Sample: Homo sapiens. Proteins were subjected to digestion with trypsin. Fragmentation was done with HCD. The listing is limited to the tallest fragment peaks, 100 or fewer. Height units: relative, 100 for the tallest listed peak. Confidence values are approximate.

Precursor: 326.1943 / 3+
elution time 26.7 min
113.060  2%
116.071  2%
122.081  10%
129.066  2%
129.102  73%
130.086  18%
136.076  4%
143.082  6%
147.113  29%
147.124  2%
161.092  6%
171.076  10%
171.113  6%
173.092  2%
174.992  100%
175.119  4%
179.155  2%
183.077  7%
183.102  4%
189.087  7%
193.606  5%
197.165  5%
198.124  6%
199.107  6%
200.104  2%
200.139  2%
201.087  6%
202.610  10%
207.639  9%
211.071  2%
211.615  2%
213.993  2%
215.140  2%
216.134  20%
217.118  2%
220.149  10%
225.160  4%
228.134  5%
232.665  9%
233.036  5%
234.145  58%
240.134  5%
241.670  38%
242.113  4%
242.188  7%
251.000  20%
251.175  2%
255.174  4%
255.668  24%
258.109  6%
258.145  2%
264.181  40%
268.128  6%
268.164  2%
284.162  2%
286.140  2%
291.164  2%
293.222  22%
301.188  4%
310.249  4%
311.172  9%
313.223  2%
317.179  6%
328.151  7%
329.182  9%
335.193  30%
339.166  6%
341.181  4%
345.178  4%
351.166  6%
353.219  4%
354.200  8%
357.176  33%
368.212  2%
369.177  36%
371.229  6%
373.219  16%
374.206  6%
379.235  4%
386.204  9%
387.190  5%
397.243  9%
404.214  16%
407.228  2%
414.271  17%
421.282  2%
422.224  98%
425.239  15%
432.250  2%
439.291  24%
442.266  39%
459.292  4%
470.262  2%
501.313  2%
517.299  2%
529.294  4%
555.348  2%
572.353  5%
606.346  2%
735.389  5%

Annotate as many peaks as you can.
147.113 y1, 234.145 y2, 335.193 y3, 422.224 y4, 211.615 y4²⁺, 606.346 y6, 735.389 y7, 432.250 y8²⁺, 242.188 b2, 371.229 b3, 442.266 b4, 555.348 b5, 129.102 y1-H2O, 130.086 y1-NH3, 216.134 y2-H2O, 217.118 y2-NH3, 317.179 y3-H2O, 404.214 y4-H2O, 202.610 y4-H2O²⁺, 517.299 y5-H2O, 225.160 b2-NH3, 353.219 b3-H2O, 354.200 b3-NH3, 425.239 b4-NH3, 414.271 a4, 311.172 KEA-H2O internal, 329.182 KEA internal

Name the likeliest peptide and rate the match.
LKEAISTSK
Estimated confidence: 99%

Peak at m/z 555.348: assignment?
That peak, m/z 555.348, is b5: the first 5 residues (LKEAI), charge 1+.

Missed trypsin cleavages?
1, C-terminal to K2.